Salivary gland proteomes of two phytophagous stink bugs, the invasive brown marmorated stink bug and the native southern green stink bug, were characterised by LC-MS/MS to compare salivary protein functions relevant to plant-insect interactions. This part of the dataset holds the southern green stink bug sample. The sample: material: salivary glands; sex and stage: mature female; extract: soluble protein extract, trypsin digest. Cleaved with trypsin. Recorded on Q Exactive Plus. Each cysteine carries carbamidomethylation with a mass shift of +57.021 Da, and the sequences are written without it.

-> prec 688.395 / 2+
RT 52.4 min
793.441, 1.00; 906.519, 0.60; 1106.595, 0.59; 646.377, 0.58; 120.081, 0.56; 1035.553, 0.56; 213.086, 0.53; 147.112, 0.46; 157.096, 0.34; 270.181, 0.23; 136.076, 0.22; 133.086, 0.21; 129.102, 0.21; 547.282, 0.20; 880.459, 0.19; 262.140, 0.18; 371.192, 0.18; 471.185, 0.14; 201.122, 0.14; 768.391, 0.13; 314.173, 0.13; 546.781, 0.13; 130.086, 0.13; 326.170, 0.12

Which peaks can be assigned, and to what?
147.112 y1 +K
646.377 y6
793.441 y7 +F
906.519 y8 +I
1035.553 y9 +E
1106.595 y10 +A
157.096 b2 +VG
270.181 b3 +L
130.086 y1-NH3
129.102 a2
371.192 int GLAE
120.081 immonium F

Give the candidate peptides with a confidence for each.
{"VGLAEIFGTELVK": "very strong"}